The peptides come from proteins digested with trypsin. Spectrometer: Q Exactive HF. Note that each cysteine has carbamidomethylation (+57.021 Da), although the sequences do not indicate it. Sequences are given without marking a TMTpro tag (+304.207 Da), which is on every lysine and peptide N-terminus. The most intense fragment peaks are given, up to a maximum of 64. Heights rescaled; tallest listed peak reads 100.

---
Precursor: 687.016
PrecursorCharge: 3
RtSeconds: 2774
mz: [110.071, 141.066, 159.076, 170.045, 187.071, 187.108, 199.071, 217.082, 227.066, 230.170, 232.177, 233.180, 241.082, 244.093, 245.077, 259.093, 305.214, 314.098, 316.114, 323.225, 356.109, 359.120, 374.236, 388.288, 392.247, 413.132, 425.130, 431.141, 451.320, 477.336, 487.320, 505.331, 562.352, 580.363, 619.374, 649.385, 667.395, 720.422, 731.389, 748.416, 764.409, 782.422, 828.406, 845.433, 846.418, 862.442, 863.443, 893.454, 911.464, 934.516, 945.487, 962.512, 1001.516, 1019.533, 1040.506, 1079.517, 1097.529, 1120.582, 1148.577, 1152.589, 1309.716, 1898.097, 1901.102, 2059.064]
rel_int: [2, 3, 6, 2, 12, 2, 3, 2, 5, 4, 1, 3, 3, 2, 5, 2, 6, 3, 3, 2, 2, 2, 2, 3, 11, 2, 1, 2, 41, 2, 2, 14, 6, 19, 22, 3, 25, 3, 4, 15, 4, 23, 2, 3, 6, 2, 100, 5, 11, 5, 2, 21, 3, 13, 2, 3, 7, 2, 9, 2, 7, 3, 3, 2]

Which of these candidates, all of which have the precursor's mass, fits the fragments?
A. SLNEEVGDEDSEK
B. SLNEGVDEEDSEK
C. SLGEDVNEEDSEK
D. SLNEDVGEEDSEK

Best fit: D

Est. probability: 0.99
Interpreted peaks: 159.076 [int(GE-CO)] | 187.071 [int(GE)] | 199.071 [int(SE-H2O)] | 217.082 [int(SE)] | 227.066 [int(ED-H2O)] | 241.082 [int(EE-H2O)] | 244.093 [int(NE)] | 245.077 [int(ED)] | 259.093 [int(EE)] | 305.214 [tag ion] | 316.114 [int(GEE)] | 359.120 [int(NED)] | 392.247 [b1] | 431.141 [int(GEED)] | 451.320 [y1] | 477.336 [a2] | 487.320 [b2-H2O] | 505.331 [b2] | 562.352 [y2-H2O] | 580.363 [y2] | 619.374 [b3] | 649.385 [y3-H2O] | 667.395 [y3] | 720.422 [a4] | 731.389 [b4-NH3] | 748.416 [b4] | 764.409 [y4-H2O] | 782.422 [y4] | 845.433 [b5-H2O] | 846.418 [b5-NH3] | 863.443 [b5] | 893.454 [y5-H2O] | 911.464 [y5] | 934.516 [a6] | 945.487 [b6-NH3] | 962.512 [b6] | 1001.516 [b7-H2O] | 1019.533 [b7] | 1040.506 [y6] | 1079.517 [y7-H2O] | 1097.529 [y7] | 1120.582 [a8] | 1148.577 [b8]